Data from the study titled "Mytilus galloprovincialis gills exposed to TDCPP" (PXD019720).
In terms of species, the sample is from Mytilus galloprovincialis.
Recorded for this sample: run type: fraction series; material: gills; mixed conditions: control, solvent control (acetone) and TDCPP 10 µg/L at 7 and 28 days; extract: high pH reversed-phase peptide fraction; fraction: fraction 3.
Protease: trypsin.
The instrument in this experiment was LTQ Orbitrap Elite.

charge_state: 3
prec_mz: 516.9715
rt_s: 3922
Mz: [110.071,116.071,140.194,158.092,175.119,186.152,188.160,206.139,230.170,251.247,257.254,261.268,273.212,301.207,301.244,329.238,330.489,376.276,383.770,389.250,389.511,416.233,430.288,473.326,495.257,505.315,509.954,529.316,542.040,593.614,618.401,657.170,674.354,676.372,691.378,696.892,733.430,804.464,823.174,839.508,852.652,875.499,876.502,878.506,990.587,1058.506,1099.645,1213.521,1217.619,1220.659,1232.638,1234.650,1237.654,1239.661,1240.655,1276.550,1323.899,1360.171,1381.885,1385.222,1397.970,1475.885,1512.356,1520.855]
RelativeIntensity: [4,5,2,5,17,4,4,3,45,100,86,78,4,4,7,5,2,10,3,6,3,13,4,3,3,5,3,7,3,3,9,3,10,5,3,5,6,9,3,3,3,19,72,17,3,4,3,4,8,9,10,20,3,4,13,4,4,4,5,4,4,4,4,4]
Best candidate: [+229.1629]-VTEDK[+229.1629]ELTR
ID confidence: 90%
Competing matches: none
Modifications: a TMT 6/10/11-plex tag on the N-terminus and a TMT 6/10/11-plex tag on K5
Theoretical neutral mass: 1547.8925 Da
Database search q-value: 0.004
Order not shown by the fragments: K5-E6, L7-T8
Assignments: tag ion 230.170; y(1)+ 175.119; b(4)+ 674.354; y(8)+ 1220.659; a(1)+ 301.244; y(3)+ 389.250; y(1)-NH3+ 158.092; b(1)+ 329.238; b(2)+ 430.288; y(6)+ 990.587